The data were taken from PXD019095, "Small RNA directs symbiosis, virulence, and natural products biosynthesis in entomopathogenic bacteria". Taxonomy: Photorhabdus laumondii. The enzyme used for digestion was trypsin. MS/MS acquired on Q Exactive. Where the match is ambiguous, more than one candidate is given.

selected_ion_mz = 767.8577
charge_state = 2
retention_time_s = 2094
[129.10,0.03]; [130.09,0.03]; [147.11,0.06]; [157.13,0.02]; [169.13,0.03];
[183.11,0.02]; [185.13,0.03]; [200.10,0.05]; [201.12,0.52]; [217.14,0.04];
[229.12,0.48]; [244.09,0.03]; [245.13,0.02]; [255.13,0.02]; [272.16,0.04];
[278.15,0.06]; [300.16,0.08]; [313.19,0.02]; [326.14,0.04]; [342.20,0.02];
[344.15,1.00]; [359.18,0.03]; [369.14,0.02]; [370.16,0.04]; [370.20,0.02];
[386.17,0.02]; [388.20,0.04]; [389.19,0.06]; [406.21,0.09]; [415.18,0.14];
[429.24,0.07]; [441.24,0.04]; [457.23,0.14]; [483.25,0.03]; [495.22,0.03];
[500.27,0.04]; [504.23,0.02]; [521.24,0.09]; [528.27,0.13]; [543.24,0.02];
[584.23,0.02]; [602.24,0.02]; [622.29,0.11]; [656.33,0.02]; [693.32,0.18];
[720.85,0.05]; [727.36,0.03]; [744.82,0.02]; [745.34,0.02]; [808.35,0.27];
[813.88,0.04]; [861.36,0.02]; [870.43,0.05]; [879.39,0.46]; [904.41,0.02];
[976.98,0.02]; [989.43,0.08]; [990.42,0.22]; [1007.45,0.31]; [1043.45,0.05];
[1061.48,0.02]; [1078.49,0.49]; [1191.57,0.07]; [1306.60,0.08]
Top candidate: DLDLAQAN[Deamidated]ATDQMK (high, 99%)
Mods: deamidation on N8 | Molecular formula: C62H103N17O26S | Monoisotopic mass: 1533.6981 Da | Error: +1.8 ppm | Backbone bonds with an ion: 12 of 13 | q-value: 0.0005 | Protein: ATP synthase subunit b (atpF, Q7NA90) | Protein's organism: Photorhabdus laumondii | Precursor neutral mass: 1533.701 Da
Fragment ions:
b3	344.15
a2	201.12
y10	1078.49
b2	229.12
y8	879.39
y9	1007.45
y7	808.35
y9-NH3	990.42
y6	693.32
b4	457.23
b5	528.27
y5	622.29
y4	521.24
y3	406.21
int. DLA	300.16
y12	1306.60
y9-H2O	989.43
y11	1191.57
a4	429.24
y2	278.15
y1	147.11
y3-NH3	389.19
int. AQ	200.10
a5	500.27
b3-H2O	326.14
y3-H2O	388.20
y1-H2O	129.10
int. LA	185.13
b7	727.36
int. DQ	244.09
y9-H2O(2+)	495.22
y1-NH3	130.09
int. LA-CO	157.13
int. LDL	342.20
b6	656.33
int. LAQ	313.19
y9(2+)	504.23
int. AQAN[Deamidated]	386.17